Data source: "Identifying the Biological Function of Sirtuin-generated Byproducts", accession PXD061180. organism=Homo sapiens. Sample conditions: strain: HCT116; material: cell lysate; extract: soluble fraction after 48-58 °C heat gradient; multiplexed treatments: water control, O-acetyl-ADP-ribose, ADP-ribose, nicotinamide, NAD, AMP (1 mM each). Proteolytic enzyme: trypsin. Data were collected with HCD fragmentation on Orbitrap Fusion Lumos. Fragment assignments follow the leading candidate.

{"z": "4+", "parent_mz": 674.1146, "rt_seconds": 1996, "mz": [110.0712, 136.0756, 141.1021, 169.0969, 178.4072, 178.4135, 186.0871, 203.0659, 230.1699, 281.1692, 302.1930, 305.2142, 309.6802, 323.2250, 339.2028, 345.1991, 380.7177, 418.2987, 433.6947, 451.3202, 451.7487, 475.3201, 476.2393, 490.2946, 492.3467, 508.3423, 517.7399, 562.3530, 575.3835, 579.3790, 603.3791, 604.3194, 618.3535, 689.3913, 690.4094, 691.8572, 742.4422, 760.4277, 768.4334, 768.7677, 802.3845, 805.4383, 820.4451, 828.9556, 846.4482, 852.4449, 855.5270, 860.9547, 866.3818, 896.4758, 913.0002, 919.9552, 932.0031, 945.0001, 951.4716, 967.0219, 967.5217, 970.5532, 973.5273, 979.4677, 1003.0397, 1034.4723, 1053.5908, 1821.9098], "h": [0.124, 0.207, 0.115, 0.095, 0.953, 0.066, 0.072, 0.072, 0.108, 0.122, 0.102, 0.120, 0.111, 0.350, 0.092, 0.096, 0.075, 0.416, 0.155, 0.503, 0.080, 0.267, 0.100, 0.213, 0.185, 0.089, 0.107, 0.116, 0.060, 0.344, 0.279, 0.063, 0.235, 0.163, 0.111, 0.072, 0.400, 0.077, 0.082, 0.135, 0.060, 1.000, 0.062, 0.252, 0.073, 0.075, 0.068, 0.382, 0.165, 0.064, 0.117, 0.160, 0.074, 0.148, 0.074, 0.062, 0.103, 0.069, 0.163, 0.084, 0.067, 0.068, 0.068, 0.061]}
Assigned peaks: 451.3202 = y1 +K[+304.2071]; 579.3790 = y2 +Q; 742.4422 = y3 +Y; 855.5270 = y4 +I; 970.5532 = y5 +D; 691.8572 = y8^2 +HQM[+15.9949]; 860.9547 = y11^2 +PLQ; 896.4758 = y12^2 +A; 945.0001 = y13^2 +P; 418.2987 = b1 +[+304.2071]-L; 475.3201 = b2 +G; 603.3791 = b3 +Q; 690.4094 = b4 +S; 805.4383 = b5 +D; 973.5273 = b7 +PA; 919.9552 = b14^2; 562.3530 = y2-NH3; 1053.5908 = y6-CH4SO; 828.9556 = y11-CH4SO^2; 852.4449 = y11-NH3^2; 913.0002 = y13-CH4SO^2; 575.3835 = a3; 141.1021 = int PA-CO; 169.0969 = int PA; 186.0871 = int GQ; 203.0659 = int SD; 339.2028 = int PLQ; 604.3194 = int PLQHQ; 110.0712 = Imm-H; 136.0756 = Imm-Y; 305.2142 = cleaved tag
Suggested sequence: [+304.2071]-LGQSDPAPLQHQM[+15.9949]DIYQK[+304.2071] (fairly high, 90%)
Mods: a TMTpro tag on the N-terminus, oxidation on M13 and a TMTpro tag on K18
Monoisotopic mass: 2692.4140 Da
Precursor error: +5.7 ppm
Matched intensity: 57%
Backbone bonds with an ion: 13 of 17
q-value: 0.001
Protein match: Transketolase (TKT, P29401)
Precursor neutral mass: 2692.429 Da